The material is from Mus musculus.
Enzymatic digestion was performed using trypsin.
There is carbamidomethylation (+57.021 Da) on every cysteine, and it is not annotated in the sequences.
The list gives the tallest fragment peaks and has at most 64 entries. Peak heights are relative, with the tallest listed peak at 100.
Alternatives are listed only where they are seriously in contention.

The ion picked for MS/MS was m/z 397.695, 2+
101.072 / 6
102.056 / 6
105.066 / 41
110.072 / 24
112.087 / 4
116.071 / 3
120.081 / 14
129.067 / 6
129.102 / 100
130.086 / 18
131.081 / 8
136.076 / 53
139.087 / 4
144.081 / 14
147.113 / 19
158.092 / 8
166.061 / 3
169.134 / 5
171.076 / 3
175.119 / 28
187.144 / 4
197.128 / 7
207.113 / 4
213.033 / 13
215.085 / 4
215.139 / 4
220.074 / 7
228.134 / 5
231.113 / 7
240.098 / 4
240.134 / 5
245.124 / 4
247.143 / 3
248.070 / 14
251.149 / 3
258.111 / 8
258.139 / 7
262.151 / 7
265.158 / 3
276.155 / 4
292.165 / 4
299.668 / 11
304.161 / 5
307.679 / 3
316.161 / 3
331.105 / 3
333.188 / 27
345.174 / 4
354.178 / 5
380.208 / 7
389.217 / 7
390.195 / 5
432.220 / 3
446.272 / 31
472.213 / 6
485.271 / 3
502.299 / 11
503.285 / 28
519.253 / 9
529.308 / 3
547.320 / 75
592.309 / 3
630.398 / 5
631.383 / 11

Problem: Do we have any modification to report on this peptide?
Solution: Negative.

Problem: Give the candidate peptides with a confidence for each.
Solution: SCTLASR
Assignment confidence: 99%

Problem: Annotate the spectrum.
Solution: 547.320 -> y5; 446.272 -> y4; 175.119 -> y1; 333.188 -> y3; 248.070 -> b2; 158.092 -> y1-NH3; 220.074 -> a2; 262.151 -> y2; 354.178 -> y6++; 245.124 -> y2-NH3; 112.087 -> imm(R-NH3); 345.174 -> y6-H2O++; 529.308 -> y5-H2O; 265.158 -> y5-H2O++; 331.105 -> b3-H2O; 316.161 -> y3-NH3

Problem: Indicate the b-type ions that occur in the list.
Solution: b2.

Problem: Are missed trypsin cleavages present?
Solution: Missed sites: 0.

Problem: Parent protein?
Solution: GTPase IMAP family member 1 (Gimap1, P70224), residues 41 to 47.